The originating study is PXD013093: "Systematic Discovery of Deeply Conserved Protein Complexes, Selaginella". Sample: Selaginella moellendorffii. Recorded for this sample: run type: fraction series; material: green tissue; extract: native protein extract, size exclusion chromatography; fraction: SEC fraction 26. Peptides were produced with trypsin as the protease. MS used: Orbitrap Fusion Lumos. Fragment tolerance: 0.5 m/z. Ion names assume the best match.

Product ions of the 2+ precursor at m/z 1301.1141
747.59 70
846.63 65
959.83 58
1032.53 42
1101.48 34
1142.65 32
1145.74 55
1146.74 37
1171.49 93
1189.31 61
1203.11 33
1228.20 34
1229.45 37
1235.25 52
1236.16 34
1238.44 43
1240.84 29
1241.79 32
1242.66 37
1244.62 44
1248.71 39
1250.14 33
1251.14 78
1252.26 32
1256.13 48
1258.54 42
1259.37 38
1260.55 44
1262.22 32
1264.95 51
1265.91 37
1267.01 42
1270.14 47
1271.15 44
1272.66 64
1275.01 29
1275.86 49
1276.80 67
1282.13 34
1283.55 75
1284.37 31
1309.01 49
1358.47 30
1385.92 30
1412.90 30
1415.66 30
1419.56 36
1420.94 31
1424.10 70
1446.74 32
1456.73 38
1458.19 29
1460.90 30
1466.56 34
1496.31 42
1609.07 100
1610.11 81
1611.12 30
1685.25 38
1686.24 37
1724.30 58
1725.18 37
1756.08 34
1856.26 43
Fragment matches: y6 at 747.59 | y7 at 846.63 | y8 at 959.83 | y9 at 1145.74 | y10 at 1309.01 | y11 at 1424.10 | y13 at 1609.07 | y14 at 1724.30 | y20^2 at 1171.49 | b15 at 1756.08 | y9+i at 1146.74 | y13+i at 1610.11 | y14+i at 1725.18
Proposed peptide: FIGWGTTDDGKDYWIVANSWNR
Probability: 0.90
Mods: none
Theoretical neutral mass: 2600.2084 Da
Mass error: +2.0 ppm
Share of listed intensity explained: 28%
Backbone bonds with an ion: 9 of 21
Neutral mass: 2600.214 Da